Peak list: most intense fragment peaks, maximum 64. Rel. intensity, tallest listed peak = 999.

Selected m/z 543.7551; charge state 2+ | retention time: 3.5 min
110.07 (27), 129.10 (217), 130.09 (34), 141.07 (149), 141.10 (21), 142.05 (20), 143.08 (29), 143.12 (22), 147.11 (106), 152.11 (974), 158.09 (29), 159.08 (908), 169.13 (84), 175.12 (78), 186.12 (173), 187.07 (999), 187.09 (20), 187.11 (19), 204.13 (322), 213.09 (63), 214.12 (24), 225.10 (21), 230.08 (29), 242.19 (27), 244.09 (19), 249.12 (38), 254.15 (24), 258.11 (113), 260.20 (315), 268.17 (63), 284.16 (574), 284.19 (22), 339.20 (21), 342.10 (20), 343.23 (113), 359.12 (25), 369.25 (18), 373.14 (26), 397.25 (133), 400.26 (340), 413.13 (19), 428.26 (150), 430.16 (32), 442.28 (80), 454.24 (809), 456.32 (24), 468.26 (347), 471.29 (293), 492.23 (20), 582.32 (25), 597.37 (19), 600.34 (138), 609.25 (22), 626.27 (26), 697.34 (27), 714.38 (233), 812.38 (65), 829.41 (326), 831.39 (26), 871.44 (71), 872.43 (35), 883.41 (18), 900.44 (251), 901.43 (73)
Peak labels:
mz,ion
147.11,y1 +K
204.13,y2 +G
400.26,y3 +K(+68.03)
471.29,y4 +A
600.34,y5 +E
714.38,y6 +N
829.41,y7 +D
900.44,y8 +A
187.07,b2 +DA
258.11,b3 +A
373.14,b4 +D
129.10,y1-H2O
130.09,y1-NH3
186.12,y2-H2O
187.11,y2-NH3
582.32,y5-H2O
812.38,y7-NH3
883.41,y8-NH3
159.08,a2
143.08,internal AA
230.08,internal DN
244.09,internal NE
254.15,internal K(+68.03)G
268.17,internal AK(+68.03)
430.16,internal ADNE
Candidates, best first:
* DAADNEAK(+68.03)GK	almost certain
Mods: crotonylation on K8; Elemental formula: C44H71N13O19; Error: -3.0 ppm; Share of listed intensity explained: 51%; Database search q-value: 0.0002; Protein: FKBP-type peptidyl-prolyl cis-trans isomerase FkpA (fkpA, P65765); Residues: 120-129; Measured neutral mass: 1085.496 Da; Order not fixed by the main ion series: D1-A2

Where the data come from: Sampled organism(s): Escherichia coli. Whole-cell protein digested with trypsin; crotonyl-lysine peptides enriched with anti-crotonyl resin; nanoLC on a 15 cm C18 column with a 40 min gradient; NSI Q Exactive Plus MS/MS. The sample: material: whole-cell protein; genotype: wild type; extract: crotonyl-lysine peptide enrichment. The peptides come from proteins digested with trypsin. Fragmented by HCD.